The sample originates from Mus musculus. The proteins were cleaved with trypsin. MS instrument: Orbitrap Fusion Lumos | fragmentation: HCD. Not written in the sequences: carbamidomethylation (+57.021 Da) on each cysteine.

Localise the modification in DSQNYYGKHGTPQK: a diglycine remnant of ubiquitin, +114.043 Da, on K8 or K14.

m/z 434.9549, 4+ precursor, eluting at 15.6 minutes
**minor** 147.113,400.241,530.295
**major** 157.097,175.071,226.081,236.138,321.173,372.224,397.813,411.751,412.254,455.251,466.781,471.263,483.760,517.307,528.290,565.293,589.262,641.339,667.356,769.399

The modification is on K8: DSQNYYGK(gg)HGTPQK. ion(s): y1 at 147.113, y3 at 372.224 and y6 at 667.356 | fits: K8 | does not fit: K14.

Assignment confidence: near certain
Identified fragments:
mz,ion
483.760,y8++
565.293,y9++
372.224,y3
175.071,a2
455.251,y7++
667.356,y6
147.113,y1
530.295,y5